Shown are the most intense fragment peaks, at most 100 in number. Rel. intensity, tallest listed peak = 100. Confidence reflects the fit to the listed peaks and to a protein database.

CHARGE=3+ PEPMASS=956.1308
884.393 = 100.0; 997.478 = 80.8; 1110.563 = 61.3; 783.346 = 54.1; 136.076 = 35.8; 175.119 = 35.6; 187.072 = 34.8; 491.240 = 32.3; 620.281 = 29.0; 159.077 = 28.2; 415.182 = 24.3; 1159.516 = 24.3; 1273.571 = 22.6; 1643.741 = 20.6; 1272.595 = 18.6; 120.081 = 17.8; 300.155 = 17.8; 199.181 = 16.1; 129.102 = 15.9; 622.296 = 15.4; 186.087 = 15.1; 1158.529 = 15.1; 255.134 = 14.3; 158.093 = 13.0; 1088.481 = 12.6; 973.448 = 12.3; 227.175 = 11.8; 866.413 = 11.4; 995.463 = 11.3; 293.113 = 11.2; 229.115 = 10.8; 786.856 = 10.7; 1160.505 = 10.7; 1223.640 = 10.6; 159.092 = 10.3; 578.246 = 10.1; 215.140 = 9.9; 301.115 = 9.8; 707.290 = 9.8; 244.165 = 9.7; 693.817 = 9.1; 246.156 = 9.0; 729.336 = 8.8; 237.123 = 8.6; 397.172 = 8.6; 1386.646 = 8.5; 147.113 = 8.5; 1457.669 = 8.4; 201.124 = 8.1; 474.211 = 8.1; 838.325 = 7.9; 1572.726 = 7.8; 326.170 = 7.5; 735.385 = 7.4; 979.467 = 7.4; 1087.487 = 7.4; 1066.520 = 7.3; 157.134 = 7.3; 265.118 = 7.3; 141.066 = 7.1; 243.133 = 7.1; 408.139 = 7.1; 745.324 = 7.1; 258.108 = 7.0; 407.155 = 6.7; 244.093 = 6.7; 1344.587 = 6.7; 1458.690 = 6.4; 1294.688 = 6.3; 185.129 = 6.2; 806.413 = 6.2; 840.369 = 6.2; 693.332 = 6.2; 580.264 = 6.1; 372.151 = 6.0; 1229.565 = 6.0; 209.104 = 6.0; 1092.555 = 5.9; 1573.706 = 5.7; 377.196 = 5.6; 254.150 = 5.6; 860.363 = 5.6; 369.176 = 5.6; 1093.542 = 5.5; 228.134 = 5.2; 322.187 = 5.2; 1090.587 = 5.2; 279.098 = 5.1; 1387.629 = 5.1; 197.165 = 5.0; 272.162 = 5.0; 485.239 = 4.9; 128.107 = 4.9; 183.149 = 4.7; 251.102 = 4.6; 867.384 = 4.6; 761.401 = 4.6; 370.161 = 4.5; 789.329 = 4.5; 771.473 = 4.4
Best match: N(deam)ALDYEMLHALNADAILLTYENMAR
Match confidence: firm
Not ruled out: -
PTMs: deamidation on N1
Molecular formula: C125H196N32O41S2
Explained intensity: 72%
Cleavages seen: 22 of 24
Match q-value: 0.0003
Protein match: Iron compound ABC transporter, periplasmic iron compound-binding protein, putative (TDE_0748, Q73PP9)
Residues: 144-168
Protein's organism: Treponema denticola
Observed mass: 2865.371 Da
Fragment annotation: 175.119: y1 | 246.156: y2 | 377.196: y3 | 491.240: y4 | 620.281: y5 | 783.346: y6 | 884.393: y7 | 997.478: y8 | 1110.563: y9 | 1223.640: y10 | 1294.688: y11 | 187.072: b2 | 300.155: b3 | 415.182: b4 | 578.246: b5 | 707.290: b6 | 838.325: b7 | 1088.481: b9 | 1159.516: b10 | 580.264: b10++ | 1272.595: b11 | 1386.646: b12 | 693.817: b12++ | 1457.669: b13 | 729.336: b13++ | 786.856: b14++ | 1643.741: b15 | 158.093: y1-NH3 | 474.211: y4-NH3 | 979.467: y8-H2O | 1092.555: y9-H2O | 1093.542: y9-NH3 | 397.172: b4-H2O | 159.077: a2 | 272.162: a3 | 157.134: int. AL-CO | 185.129: int. AL | 186.087: int. NA | 199.181: int. IL-CO | 209.104: int. HA | 215.140: int. LT | 227.175: int. IL | 228.134: int. LN | 237.123: int. TY-CO | 244.093: int. EN | 251.102: int. DY-CO | 258.108: int. ADA | 265.118: int. TY | 279.098: int. DY | 293.113: int. YE | 301.115: int. NAD | 322.187: int. LHA | 372.151: int. NADA | 407.155: int. YEN | 408.139: int. DYE | 136.076: imm. Y

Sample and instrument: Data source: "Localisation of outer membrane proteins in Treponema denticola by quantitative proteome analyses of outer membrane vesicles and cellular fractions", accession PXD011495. The sample under study is from Treponema denticola ATCC 35405. Conditions of this sample: strain: ATCC 35405. Proteins were proteolysed with trypsin. Mass spectrometer Q Exactive, fragmentation HCD.